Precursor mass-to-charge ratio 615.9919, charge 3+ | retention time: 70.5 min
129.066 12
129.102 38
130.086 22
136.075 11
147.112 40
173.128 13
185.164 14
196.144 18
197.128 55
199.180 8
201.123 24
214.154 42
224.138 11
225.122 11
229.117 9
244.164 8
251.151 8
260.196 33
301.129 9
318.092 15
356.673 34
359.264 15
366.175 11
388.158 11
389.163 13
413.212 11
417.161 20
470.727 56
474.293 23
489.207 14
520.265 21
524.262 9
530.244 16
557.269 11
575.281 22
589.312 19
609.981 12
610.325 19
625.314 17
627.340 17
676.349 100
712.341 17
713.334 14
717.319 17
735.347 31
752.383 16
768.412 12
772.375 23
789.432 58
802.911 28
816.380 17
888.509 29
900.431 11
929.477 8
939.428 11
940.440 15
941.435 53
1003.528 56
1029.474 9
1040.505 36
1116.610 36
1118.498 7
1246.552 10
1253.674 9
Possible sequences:
- QLTSYHLDVLSDDVIK	very strong, 99%
Mods: none | Calculated monoisotopic mass: 1844.9520 Da | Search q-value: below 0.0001
Assignments:
129.102	y1-H2O
130.086	y1-NH3
136.075	Y immonium
147.112	y1
173.128	LS-CO internal
201.123	LS internal
214.154	a2
224.138	b2-H2O
225.122	b2-NH3
229.117	LD internal
251.151	HL internal
260.196	y2
301.129	YH internal
318.092	SDD internal
356.673	b6-H2O^2+
359.264	y3
366.175	HLD internal
388.158	SYH internal
413.212	b7-H2O^2+
417.161	SDDV internal
470.727	b8-H2O^2+
474.293	y4
489.207	TSYH internal
520.265	b9-H2O^2+
575.281	b5-H2O
589.312	y5
609.981	precursor-H2O^3+
627.340	y11^2+
676.349	y6
712.341	b6-H2O
735.347	b13-H2O^2+
752.383	y13^2+
789.432	y7
802.911	y14^2+
888.509	y8
940.440	b8-H2O
941.435	b8-NH3
1003.528	y9
1040.505	b9-NH3
1116.610	y10
1253.674	y11

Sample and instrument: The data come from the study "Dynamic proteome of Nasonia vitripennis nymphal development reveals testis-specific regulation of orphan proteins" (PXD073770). Sample from Nasonia vitripennis. Cleaved with trypsin. What were the spectra measured on? Q Exactive HF.